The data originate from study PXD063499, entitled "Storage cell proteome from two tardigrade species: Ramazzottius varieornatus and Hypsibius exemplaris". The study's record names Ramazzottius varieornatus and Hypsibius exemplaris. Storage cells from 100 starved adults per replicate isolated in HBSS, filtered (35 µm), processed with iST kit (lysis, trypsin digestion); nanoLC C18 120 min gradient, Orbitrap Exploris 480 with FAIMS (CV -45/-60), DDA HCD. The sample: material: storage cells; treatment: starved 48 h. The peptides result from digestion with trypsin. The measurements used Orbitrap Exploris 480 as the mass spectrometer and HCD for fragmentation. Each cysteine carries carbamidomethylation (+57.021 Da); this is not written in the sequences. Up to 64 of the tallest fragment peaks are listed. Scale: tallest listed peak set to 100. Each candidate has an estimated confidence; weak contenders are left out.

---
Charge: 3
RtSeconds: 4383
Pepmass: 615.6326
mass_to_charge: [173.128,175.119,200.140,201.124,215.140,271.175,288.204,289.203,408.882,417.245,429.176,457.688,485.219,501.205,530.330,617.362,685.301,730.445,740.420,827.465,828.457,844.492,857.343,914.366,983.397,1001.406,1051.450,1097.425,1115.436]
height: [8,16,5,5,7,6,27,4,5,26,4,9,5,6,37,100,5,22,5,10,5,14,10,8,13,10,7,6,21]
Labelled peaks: {"y(5)": 617.362, "y(4)": 530.330, "y(2)": 288.204, "y(3)": 417.245, "y(6)": 730.445, "b(11)": 1115.436, "y(1)": 175.119, "y(7)": 844.492, "b(10)-H2O": 983.397, "y(7)-NH3": 827.465, "b(10)": 1001.406, "b(8)": 857.343, "b(9)^2+": 457.688, "internal SL-CO": 173.128, "b(9)": 914.366, "b(11)-CH4SO": 1051.450, "b(11)-H2O": 1097.425, "b(10)^2+": 501.205, "y(2)-NH3": 271.175, "internal SL": 201.124, "b(6)": 685.301, "b(4)": 485.219, "b(8)^2+": 429.176}
Interpretation: M(ox)SLHEAGDGSNLSIELR (confident, 99%)
Mods: oxidation on M1
Formula: C75H125N23O29S
Precursor mass error: +1.4 ppm
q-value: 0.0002
Taxon: Ramazzottius varieornatus
Measured neutral mass: 1843.876 Da
Residues the ladder does not order: M1-H4, E5-A6, G7-D8